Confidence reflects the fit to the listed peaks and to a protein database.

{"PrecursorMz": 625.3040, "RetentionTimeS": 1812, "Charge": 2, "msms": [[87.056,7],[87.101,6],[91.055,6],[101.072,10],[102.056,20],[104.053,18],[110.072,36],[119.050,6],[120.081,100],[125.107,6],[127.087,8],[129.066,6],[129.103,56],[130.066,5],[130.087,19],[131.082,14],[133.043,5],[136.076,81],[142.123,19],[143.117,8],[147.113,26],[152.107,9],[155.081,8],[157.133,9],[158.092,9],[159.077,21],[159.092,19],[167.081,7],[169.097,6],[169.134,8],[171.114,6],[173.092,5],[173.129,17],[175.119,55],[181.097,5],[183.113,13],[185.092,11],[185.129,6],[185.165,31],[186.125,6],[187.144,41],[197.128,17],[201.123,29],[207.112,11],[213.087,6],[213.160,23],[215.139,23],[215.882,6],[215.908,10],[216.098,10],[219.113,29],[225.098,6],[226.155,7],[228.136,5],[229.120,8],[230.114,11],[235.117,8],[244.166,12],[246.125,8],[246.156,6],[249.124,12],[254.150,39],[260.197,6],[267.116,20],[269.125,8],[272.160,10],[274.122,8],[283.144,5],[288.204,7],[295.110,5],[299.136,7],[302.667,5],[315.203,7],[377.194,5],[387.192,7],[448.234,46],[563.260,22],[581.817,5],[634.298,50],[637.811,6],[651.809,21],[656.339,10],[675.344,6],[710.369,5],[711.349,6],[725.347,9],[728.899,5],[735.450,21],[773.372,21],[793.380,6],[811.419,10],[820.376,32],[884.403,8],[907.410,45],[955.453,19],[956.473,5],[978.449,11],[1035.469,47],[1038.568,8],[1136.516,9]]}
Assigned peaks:
m/z 175.119: y1
m/z 246.156: y2
m/z 377.194: y3
m/z 448.234: y4
m/z 563.260: y5
m/z 634.298: y6
m/z 820.376: y7
m/z 907.410: y8
m/z 978.449: y9
m/z 1035.469: y10
m/z 1136.516: y11
m/z 215.139: b2
m/z 272.160: b3
m/z 158.092: y1-NH3
m/z 197.128: b2-H2O
m/z 254.150: b3-H2O
m/z 187.144: a2
m/z 244.166: a3
m/z 216.098: int GAS
m/z 230.114: int TGA
m/z 274.122: int AMA
m/z 104.053: immonium M
m/z 159.092: immonium W
Suggested sequence: LTGASWADAMAR
Probability: 0.99
Modified residues: none
Theoretical neutral mass: 1248.5921 Da
Bond coverage: 11 of 11
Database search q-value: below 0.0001
Order taken from the database: none

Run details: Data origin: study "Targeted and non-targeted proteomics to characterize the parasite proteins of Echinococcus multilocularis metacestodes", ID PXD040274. Organism(s): Echinococcus multilocularis. Sample details: material: metacestode vesicle tissue; method: nanoLC C18, Q Exactive, data-dependent label-free. Digestion protease: trypsin. Peptides were fragmented with HCD.